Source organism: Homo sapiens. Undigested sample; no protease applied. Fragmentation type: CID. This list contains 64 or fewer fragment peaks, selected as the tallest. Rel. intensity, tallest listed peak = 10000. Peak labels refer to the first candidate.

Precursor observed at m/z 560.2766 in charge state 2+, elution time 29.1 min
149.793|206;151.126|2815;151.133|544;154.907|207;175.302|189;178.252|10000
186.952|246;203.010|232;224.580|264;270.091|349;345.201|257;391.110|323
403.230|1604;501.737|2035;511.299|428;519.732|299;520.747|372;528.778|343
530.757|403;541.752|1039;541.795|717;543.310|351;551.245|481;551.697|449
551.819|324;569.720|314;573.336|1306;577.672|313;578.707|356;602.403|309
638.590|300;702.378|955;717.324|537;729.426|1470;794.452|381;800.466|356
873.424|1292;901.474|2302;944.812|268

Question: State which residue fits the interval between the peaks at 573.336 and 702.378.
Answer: The match is glutamate (E): gap 129.042, residue mass 129.043.

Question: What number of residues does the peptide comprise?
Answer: It contains 10 residues.

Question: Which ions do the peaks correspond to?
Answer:
403.23 → y3 +REV
573.34 → y5 +GL
702.38 → y6 +E
901.47 → y8 +AQ
717.32 → b7
873.42 → b8 +R
501.74 → b9++ +E

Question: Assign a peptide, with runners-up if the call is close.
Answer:
1. AM[+15.9949]AQEGLREV	confident